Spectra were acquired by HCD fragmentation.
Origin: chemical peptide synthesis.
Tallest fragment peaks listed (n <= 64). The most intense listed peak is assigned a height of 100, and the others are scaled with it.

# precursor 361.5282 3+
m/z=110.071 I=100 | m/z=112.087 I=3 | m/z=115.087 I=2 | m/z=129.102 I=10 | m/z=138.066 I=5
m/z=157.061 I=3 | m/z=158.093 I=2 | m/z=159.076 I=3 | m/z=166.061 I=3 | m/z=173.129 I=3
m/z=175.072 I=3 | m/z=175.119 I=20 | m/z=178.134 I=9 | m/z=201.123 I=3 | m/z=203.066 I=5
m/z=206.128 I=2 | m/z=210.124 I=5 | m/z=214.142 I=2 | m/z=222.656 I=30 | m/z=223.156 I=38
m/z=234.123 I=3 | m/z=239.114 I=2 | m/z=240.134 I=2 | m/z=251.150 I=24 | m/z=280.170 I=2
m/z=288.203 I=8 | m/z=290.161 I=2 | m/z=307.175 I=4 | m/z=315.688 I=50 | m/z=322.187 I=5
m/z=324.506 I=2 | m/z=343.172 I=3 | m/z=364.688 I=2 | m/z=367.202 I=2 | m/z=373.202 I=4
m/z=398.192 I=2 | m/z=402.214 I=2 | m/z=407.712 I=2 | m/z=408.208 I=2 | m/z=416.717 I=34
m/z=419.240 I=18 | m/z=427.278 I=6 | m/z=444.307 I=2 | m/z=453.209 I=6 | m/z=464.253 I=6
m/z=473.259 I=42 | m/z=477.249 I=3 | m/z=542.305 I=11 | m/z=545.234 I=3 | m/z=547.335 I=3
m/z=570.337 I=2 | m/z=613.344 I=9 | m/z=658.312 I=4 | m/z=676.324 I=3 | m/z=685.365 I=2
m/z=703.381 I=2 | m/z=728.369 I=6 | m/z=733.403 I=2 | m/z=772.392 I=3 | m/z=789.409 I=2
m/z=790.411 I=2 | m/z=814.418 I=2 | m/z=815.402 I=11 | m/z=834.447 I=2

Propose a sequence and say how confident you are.
HLSDADRLR (very high)

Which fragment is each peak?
{"imm. H": 110.07, "imm. R-NH3": 112.09, "y1-NH3": 158.09, "LS-CO internal": 173.13, "SD-CO internal": 175.07, "y1": 175.12, "LS internal": 201.12, "SD internal": 203.07, "y3-NH3 2+": 214.14, "y3 2+": 222.66, "a2": 223.16, "b2": 251.15, "y4 2+": 280.17, "y2": 288.20, "y5-NH3 2+": 307.18, "y5 2+": 315.69, "ADR internal": 343.17, "y6-NH3 2+": 364.69, "y6 2+": 373.20, "b7 2+": 398.19, "y7-H2O 2+": 407.71, "y7-NH3 2+": 408.21, "y7 2+": 416.72, "y3-NH3": 427.28, "y3": 444.31, "b4": 453.21, "y8-H2O 2+": 464.25, "y8 2+": 473.26, "y4-NH3": 542.31, "y5-NH3": 613.34, "y6-NH3": 728.37, "y7-H2O": 814.42, "y7-NH3": 815.40}
Apparently also in the isolation window: LHTGEKPFR (3+, m/z 362.20): y2 322.19, y3 419.24, y4 547.34, y6 733.40, y7 834.45